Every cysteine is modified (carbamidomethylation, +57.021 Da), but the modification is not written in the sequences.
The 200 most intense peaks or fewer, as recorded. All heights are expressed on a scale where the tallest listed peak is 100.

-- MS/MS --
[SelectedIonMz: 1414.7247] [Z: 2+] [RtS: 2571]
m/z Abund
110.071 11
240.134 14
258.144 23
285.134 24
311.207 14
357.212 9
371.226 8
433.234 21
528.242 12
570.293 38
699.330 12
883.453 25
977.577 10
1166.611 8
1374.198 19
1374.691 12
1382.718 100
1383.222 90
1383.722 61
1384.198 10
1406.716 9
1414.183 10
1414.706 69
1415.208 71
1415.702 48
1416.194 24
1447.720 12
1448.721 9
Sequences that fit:
1) VGTVIGSNK(+8)LEQM(ox)PSK(+8)EDAIEHFMK(+8) | very likely
Modifications: a heavy SILAC label on K9, oxidation on M13, a heavy SILAC label on K16 and a heavy SILAC label on K25
Chemical formula: C103[13C]18H198N26[15N]6O40S2
Intensity explained: 60%
From protein: Poly [ADP-ribose] polymerase 1 (PARP1, P09874)
Protein positions: 592-616
Taxon: Homo sapiens
Precursor neutral mass: 2827.435 Da
Stretches of unproven order: V1-T3, I5-L10, E11-M13, P14-D18, A19-I20, F23-K25
Fragment assignments: [(110.071, "immonium H"), (240.134, "b3-H2O"), (258.144, "b3"), (285.134, "internal-HF"), (357.212, "b4"), (371.226, "internal-GTVI"), (433.234, "y3"), (570.293, "y4"), (699.330, "y5"), (883.453, "y7"), (977.577, "b10"), (1382.718, "p-CH4SO^2"), (1383.222, "p-CH4SO^2+i"), (1383.722, "p-CH4SO^2+2i"), (1447.720, "y12"), (1448.721, "y12+i")]

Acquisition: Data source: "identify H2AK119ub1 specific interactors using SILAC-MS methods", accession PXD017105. Organism: Homo sapiens. Sample conditions: strain: HEK293T; material: nuclear extract pull-down; extract: mononucleosome pull-down, in-gel digest; bait: H2AK119ub1 mononucleosome and unmodified H2A mononucleosome mixed. Digested with trypsin. Note that the data were acquired on Q Exactive with HCD fragmentation.